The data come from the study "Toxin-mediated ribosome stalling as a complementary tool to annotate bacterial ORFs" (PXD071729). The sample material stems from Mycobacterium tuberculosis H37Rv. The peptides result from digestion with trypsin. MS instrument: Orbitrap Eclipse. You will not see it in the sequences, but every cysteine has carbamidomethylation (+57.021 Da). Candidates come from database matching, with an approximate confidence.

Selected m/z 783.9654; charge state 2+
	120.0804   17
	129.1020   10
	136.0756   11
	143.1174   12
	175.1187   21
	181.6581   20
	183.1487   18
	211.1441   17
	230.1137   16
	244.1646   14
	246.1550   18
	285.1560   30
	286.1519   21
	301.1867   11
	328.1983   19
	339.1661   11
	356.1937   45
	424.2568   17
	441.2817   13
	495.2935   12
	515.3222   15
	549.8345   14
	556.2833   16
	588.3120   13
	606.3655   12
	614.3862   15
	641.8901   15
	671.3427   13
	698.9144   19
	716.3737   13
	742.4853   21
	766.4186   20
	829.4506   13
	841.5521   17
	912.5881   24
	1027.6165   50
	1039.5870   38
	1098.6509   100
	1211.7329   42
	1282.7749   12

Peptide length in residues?
It contains 16 residues.

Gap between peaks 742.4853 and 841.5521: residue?
The gap is 99.0668, which matches valine (V), residue mass 99.0684.

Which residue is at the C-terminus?
Lysine, written K.

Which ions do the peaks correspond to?
* 244.1646 = y2
* 301.1867 = y3
* 515.3222 = y5
* 614.3862 = y6
* 742.4853 = y7
* 841.5521 = y8
* 912.5881 = y9
* 1027.6165 = y10
* 1098.6509 = y11
* 549.8345 = y11²⁺
* 1211.7329 = y12
* 606.3655 = y12²⁺
* 1282.7749 = y13
* 641.8901 = y13²⁺
* 698.9144 = y14²⁺
* 285.1560 = b3
* 356.1937 = b4
* 129.1020 = y1-H2O
* 339.1661 = b4-NH3
* 143.1174 = a2
* 328.1983 = a4

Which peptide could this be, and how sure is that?
GLNALADAVKVTLGPK (firm)

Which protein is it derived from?
Chaperonin GroEL 2 (groEL2, P9WPE7), residues 18 to 33.

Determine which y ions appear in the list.
y2, y3, y5, y6, y7, y8, y9, y10, y11, y12, y13 and y14.

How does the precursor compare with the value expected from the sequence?
Against the calculated m/z of 783.9643, the error is +1.4 ppm.

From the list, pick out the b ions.
b3 and b4.